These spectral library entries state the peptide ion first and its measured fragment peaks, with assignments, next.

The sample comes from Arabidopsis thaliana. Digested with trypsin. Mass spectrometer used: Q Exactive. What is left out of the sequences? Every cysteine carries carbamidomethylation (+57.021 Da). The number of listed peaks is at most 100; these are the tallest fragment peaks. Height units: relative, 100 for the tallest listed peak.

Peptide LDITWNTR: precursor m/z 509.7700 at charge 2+
1) 84.045 1%
2) 84.081 1%
3) 85.011 3%
4) 86.097 100% immonium L/I
5) 87.055 1% immonium N
6) 103.021 2%
7) 106.086 2%
8) 122.081 5%
9) 129.102 2%
10) 130.065 1%
11) 134.993 2%
12) 157.133 2%
13) 159.091 2% immonium W
14) 173.128 43%
15) 175.118 5% y1
16) 178.052 4%
17) 179.036 2%
18) 183.112 7%
19) 187.041 1%
20) 187.143 4% int(IT-CO)
21) 201.123 21% a2
22) 210.024 12%
23) 211.009 12%
24) 212.021 4%
25) 213.003 6%
26) 215.138 5% int(IT)
27) 229.117 21% b2
28) 255.144 2%
29) 272.170 4%
30) 276.165 2% y2
31) 288.133 2% int(TW)
32) 296.196 1%
33) 316.150 1%
34) 330.165 2% y5-H2O^2
35) 339.037 2%
36) 342.200 1% b3
37) 373.182 2% y3-NH3
38) 385.254 2%
39) 390.207 7% y3
40) 425.237 2% b4-H2O
41) 443.247 1% b4
42) 559.261 2% y4-NH3
43) 576.286 22% y4
44) 589.344 8%
45) 633.305 1%
46) 677.334 38% y5
47) 704.369 5%
48) 790.418 18% y6
49) 819.397 19%
50) 905.446 11% y7
Match confidence: confident

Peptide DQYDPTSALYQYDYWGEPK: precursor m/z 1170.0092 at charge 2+
1) 171.113 7% int(PT-CO)
2) 175.118 3%
3) 176.019 4%
4) 178.052 12%
5) 181.096 4% int(PT-H2O)
6) 194.030 7%
7) 199.071 5%
8) 199.108 8% int(PT)
9) 203.020 3%
10) 210.025 10%
11) 212.038 3%
12) 216.098 8% a2
13) 226.082 8% b2-H2O
14) 226.154 5% y2-H2O
15) 227.065 19% b2-NH3
16) 227.101 3% int(EP)
17) 244.091 100% b2
18) 244.164 51% y2
19) 268.127 11% int(PTS-H2O)
20) 275.101 5%
21) 286.138 7% int(PTS)
22) 314.134 4% int(DPT)
23) 339.165 4%
24) 355.194 4% y3-H2O
25) 357.176 16% int(PTSA)
26) 362.132 5%
27) 372.121 4%
28) 383.152 6%
29) 390.130 5% b3-NH3
30) 407.155 14% b3
31) 430.225 22% y4
32) 442.264 5%
33) 445.135 4%
34) 452.246 7%
35) 454.193 6%
36) 470.258 11% int(PTSAL)
37) 505.153 9% b4-NH3
38) 522.183 13% b4
39) 581.306 4%
40) 585.287 5%
41) 616.311 17% y5
42) 633.321 5% int(PTSALY)
43) 635.269 5%
44) 720.282 4% b6
45) 748.347 5%
46) 761.362 4% y6-H2O
47) 777.393 4%
48) 779.367 20% y6
49) 861.337 5% b8-NH3
50) 878.350 10% b8
51) 894.394 14% y7
52) 991.429 11% b9
53) 1057.458 17% y8
54) 1185.509 21% y9
55) 1348.579 35% y10
56) 1434.594 6%
57) 1461.652 26% y11
58) 1532.706 12% y12
59) 1533.689 17%
60) 1619.732 14% y13
61) 1817.836 31% y15
62) 1818.392 5%
63) 1933.869 8%
Match confidence: confident